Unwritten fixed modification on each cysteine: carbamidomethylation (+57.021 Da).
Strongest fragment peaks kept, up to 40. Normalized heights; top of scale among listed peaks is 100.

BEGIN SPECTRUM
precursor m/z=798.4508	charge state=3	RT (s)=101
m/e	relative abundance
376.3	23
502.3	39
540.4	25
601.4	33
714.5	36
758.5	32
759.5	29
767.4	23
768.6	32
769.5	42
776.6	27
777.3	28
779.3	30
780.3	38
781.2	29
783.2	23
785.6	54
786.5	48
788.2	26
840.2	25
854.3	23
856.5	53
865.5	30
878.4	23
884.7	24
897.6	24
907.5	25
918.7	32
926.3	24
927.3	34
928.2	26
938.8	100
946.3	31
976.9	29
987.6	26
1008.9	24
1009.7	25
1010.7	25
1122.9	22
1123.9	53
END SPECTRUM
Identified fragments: 502.3 y4, 601.4 y5 +V, 714.5 y6 +L, 785.6 y7 +A, 856.5 y8 +A, 927.3 y17++, 976.9 y18++ +V, 540.4 b6, 769.5 b15++, 946.3 b19++, 1123.9 b22++ +ELL
Proposed peptide: AAQGIVPKPLDATQM(+15.99)AALVELLK [90%]
Monoisotopic mass: 2392.3400 Da
Backbone bonds with an ion: 8 of 22

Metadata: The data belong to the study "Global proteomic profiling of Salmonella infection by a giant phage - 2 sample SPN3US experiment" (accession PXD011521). The digesting enzyme was trypsin. Acquisition instrument: LTQ Orbitrap Velos. The fragment scans are low resolution (about ±0.5 m/z).